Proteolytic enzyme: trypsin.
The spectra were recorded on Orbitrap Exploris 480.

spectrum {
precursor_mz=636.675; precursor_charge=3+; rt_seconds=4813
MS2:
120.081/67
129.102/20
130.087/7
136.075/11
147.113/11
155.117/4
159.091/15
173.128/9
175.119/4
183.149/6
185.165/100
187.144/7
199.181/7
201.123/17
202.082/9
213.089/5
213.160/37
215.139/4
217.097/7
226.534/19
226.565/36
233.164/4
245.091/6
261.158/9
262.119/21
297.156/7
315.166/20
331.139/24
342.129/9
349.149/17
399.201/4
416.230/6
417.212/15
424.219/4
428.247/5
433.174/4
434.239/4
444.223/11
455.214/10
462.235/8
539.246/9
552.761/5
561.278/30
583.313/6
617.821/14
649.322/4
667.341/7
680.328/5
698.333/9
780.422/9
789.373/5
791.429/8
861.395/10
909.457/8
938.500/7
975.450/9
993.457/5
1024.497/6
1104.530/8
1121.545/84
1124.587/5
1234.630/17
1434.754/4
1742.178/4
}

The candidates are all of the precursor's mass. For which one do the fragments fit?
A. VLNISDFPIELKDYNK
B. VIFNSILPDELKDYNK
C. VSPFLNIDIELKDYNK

It's B: VIFNSILPDELKDYNK.

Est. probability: 0.99
Ions assigned: 185.165 a_2 | 1121.545 y_9 | 120.081 Imm-F | 213.160 b_2 | 561.278 y_9++ | 331.139 internal FNS-H2O | 262.119 internal FN | 129.102 y_1-H2O | 315.166 internal NSI | 1234.630 y_10 | 201.123 internal SI | 349.149 internal FNS | 617.821 y_10++ | 136.075 Imm-Y | 147.113 y_1 | 455.214 internal LPDE | 342.129 internal PDE | 261.158 y_2 | 539.246 y_4 | 202.082 internal NS | 173.128 internal SI-CO | 780.422 y_6 | 698.333 internal PDELKD | 1104.530 y_9-NH3 | 462.235 internal IFNS | 297.156 internal NSI-H2O | 130.087 y_1-NH3 | 667.341 y_5 | 583.313 internal PDELK | 1024.497 y_8 | 552.761 y_9-NH3++ | 213.089 internal PD | 428.247 internal NSIL | 1434.754 y_12 | 424.219 y_3